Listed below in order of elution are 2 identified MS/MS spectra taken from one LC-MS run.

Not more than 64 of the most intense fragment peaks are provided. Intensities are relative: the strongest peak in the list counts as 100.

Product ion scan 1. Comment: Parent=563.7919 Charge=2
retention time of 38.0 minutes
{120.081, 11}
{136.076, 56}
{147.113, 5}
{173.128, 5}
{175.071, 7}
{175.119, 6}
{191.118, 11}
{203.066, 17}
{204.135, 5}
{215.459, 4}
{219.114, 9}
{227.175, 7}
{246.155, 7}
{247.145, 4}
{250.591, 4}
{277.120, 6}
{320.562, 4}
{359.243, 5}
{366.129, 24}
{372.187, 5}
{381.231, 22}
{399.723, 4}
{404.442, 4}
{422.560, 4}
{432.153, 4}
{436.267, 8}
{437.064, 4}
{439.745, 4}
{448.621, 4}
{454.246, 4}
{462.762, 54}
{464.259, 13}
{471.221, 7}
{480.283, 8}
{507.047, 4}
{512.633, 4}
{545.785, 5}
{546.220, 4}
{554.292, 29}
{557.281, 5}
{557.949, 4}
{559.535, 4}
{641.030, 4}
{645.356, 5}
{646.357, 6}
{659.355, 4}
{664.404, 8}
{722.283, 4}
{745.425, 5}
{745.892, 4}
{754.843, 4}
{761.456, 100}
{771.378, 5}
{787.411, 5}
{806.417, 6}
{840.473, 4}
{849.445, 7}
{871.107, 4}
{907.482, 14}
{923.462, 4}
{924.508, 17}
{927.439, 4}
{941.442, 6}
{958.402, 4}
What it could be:
  SDYPALYLGK [99%]
Peak identities: {"Y immonium": 136.076, "y1": 147.113, "a2": 175.071, "b2": 203.066, "y2": 204.135, "b3": 366.129, "y7++": 381.231, "y8-NH3++": 454.246, "y8++": 462.762, "y4": 480.283, "y6": 664.404, "y7": 761.456, "y8-NH3": 907.482, "b8": 923.462, "y8": 924.508}

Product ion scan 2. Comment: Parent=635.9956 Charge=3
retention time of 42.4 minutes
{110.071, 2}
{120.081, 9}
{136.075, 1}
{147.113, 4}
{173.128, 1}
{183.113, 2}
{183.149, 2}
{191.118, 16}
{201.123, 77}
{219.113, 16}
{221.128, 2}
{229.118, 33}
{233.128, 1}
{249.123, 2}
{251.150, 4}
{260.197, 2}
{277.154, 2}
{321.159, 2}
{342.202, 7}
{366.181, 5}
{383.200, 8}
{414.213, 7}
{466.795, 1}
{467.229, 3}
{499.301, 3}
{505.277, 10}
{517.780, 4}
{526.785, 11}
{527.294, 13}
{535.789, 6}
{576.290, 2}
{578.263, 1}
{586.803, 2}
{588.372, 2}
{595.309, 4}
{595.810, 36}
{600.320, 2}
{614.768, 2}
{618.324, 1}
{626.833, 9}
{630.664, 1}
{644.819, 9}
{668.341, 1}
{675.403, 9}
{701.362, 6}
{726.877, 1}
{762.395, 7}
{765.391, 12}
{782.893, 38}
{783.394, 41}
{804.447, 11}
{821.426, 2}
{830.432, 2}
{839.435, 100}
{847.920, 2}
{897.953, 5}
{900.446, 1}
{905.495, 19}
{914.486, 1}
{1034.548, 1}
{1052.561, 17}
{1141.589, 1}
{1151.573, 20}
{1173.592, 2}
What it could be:
  DIIYLHPSTTPYPGGFK [99%]
Peak identities: {"H immonium": 110.071, "F immonium": 120.081, "Y immonium": 136.075, "y1": 147.113, "a2": 201.123, "b2": 229.118, "int. LH": 251.150, "y2-NH3": 277.154, "b3": 342.202, "y7++": 383.200, "int. YLH": 414.213, "y5": 505.277, "int. IYLH": 527.294, "y11++": 576.290, "y12++": 644.819, "y6": 668.341, "b12++": 701.362, "y7": 765.391, "y14++": 782.893, "y14++ iso1": 783.394, "y15-H2O++": 830.432, "y15++": 839.435, "b10": 1141.589, "y11": 1151.573}

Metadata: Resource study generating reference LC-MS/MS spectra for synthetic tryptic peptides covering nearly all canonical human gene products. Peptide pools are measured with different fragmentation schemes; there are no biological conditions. Conditions of this sample: run type: standard. Fragmentation = HCD. Material: synthetic peptides.